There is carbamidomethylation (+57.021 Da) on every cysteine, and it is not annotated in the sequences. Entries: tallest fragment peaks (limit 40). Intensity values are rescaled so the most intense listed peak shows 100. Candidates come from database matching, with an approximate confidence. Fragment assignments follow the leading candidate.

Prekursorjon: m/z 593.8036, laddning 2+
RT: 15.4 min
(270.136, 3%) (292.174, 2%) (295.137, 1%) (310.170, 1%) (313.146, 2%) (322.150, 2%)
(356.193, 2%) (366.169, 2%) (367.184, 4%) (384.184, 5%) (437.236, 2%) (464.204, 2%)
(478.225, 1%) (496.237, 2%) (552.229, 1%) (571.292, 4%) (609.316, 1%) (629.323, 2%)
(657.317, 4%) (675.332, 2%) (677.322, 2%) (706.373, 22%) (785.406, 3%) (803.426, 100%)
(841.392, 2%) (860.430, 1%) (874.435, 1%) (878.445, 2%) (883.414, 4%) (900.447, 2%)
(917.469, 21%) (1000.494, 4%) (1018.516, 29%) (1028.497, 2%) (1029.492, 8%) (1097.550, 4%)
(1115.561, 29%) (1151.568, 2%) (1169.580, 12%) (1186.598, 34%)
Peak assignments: 310.170 y2 +YK | 496.237 y4 +EG | 609.316 y5 +I | 706.373 y6 +P | 803.426 y7 +P | 917.469 y8 +N | 1018.516 y9 +T | 1115.561 y10 +P | 384.184 b4 | 478.225 y4-H2O | 785.406 y7-H2O | 900.447 y8-NH3 | 1000.494 y9-H2O | 1097.550 y10-H2O | 366.169 b4-H2O | 464.204 b5-NH3 | 356.193 a4 | 1186.598 parent | 295.137 internal PTN-H2O | 313.146 internal PTN | 437.236 internal PPIE | 657.317 internal PPIEGY
Putative peptide: APTNPPIEGYK (firm)
Calculated mass: 1185.6030 Da | Precursor mass error: -8.7 ppm | Bond coverage: 8 of 10 | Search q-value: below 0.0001 | Source protein: Uncharacterized protein (PDIGIT_LOCUS7240, A0A9W4UDH1) | Position in protein: 752-762 | Protein's organism: Periconia digitata | Measured neutral mass: 1185.593 Da

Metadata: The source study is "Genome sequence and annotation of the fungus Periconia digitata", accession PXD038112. Taxonomy: Periconia digitata. Sample details: strain: Y3 (CNCM I-4278); material: mycelium. Enzyme: trypsin. Instrument used: timsTOF Pro.